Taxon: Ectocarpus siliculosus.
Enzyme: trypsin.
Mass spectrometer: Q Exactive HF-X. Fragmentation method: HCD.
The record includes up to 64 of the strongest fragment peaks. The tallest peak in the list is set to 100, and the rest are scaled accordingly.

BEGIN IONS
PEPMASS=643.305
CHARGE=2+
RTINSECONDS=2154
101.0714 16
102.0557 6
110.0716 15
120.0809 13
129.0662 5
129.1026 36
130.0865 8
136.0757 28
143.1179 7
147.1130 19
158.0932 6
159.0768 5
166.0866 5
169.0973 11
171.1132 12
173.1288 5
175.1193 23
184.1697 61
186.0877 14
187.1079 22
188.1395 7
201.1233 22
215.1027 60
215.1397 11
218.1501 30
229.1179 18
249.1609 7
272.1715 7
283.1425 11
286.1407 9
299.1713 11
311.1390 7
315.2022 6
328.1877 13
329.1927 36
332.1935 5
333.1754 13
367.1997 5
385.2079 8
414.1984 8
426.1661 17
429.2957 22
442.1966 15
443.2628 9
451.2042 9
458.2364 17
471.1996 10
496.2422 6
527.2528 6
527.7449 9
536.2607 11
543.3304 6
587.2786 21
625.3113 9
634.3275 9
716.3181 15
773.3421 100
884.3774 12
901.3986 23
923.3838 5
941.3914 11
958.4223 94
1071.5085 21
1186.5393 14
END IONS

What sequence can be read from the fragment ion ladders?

Precursor m/z 643.305, charge 2+, neutral mass 1284.595 Da.

The y series goes from the C-terminus, and its starting value is water plus a proton (19.018):
y1 175.1193: +156.1015 = R
y2 272.1715: +97.0522 = P
y3 329.1927: +57.0212 = G
y4 458.2364: +129.0437 = E
y5 587.2786: +129.0422 = E
y6 716.3181: +129.0395 = E
y7 773.3421: +57.0240 = G
y8 901.3986: +128.0565 = Q
y9 958.4223: +57.0237 = G
y10 1071.5085: +113.0862 = L/I
y11 1186.5393: +115.0308 = D
Delta mass, final y ion to intact peptide (MH+): 99.06 = V

b ladder, read from the N-terminal end, beginning with a proton (1.007):
b2 215.1027: +214.0954 = possibly D + V (order not shown)
b3 328.1877: +113.0850 = L/I
b4 385.2079: +57.0202 = G

The spectrum matches VDLGQGEEEGPR, whose calculated mass is 1284.595 Da. These steps cannot tell L from I.

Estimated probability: 0.99
Fragment assignments: immonium Q at 101.0714, immonium E at 102.0557, int LG-CO at 143.1179, y1-NH3 at 158.0932, int LG at 171.1132, y1 at 175.1193, int GQ at 186.0877, a2 at 187.1079, int DL-CO at 201.1233, b2 at 215.1027, int DL at 229.1179, y2 at 272.1715, int DLG at 286.1407, int LGQ at 299.1713, b3 at 328.1877, y3 at 329.1927, b4-H2O at 367.1997, b4 at 385.2079, int DLGQ at 414.1984, y8-H2O++ at 442.1966, y8++ at 451.2042, y4 at 458.2364, y9-NH3++ at 471.1996, b5-NH3 at 496.2422, y10-H2O++ at 527.2528, y10-NH3++ at 527.7449, y10++ at 536.2607, y5 at 587.2786, y6 at 716.3181, y7 at 773.3421, y8-NH3 at 884.3774, y8 at 901.3986, y9-NH3 at 941.3914, y9 at 958.4223, y10 at 1071.5085, y11 at 1186.5393